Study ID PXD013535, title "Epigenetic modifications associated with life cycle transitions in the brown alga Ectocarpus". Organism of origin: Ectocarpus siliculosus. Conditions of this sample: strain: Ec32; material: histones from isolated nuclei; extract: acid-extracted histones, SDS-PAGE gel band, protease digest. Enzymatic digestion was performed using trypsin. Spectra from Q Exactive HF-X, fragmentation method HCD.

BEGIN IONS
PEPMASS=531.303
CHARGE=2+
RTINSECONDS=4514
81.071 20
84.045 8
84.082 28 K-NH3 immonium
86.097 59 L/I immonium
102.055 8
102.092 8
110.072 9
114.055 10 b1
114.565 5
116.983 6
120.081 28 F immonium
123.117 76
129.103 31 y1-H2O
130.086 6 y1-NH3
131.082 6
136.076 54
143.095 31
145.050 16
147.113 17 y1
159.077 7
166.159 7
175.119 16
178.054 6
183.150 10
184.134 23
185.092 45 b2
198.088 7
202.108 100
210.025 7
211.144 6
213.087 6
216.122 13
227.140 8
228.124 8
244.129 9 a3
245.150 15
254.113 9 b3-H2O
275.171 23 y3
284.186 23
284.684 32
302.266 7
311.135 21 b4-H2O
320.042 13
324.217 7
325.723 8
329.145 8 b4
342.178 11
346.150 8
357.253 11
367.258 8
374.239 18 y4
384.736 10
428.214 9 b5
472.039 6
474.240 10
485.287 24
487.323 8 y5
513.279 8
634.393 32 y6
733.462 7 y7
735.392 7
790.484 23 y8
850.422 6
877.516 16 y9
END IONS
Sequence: (ac)-AASGVFIVGAK
Reliability: firm, 99%
Modified residues: acetylation on the N-terminus | Elemental formula: C49H80N12O14 | Calculated monoisotopic mass: 1060.5917 Da | Residues whose order the peaks leave open: G9-A10